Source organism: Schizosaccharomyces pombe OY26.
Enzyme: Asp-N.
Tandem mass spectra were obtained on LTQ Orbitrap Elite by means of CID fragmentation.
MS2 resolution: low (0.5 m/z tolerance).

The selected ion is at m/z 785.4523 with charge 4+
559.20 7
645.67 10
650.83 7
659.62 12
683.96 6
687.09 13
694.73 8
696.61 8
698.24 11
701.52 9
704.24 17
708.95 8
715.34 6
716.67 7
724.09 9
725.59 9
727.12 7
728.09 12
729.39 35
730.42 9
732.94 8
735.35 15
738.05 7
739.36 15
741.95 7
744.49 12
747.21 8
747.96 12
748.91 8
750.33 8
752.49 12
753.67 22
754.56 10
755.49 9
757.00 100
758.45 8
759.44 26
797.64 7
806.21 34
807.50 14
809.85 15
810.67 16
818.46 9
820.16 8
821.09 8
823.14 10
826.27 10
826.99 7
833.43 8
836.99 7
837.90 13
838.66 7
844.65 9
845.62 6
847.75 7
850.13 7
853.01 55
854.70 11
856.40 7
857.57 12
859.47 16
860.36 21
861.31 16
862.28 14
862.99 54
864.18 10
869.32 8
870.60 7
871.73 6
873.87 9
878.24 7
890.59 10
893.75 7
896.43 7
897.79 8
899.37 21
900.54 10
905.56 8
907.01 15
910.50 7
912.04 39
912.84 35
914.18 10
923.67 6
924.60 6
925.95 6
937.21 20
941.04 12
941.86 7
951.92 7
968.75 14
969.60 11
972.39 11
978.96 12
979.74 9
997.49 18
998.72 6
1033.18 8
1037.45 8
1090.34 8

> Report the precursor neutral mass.
Taking the proton mass 1.00728 off the m/z and then multiplying by 4 gives 3137.780 Da.

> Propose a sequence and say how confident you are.
DSKIDKSSVNEIVLVGGSTRIPRIQKLVS - 0.99

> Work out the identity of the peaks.
806.21 -> y15(2+), 912.04 -> y17(2+), 1033.18 -> y19(2+), 559.20 -> b5, 687.09 -> b6 or y6

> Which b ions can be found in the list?
b5.

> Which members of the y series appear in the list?
y15, y17 and y19.

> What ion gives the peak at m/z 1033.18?
m/z: 1033.18 | Ion: y19(2+) | Description: the last 19 residues (EIVLVGGSTRIPRIQKLVS), charge 2+

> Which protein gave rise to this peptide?
Probable heat shock protein ssa1 (ssa1, Q10265), residues 321 to 349.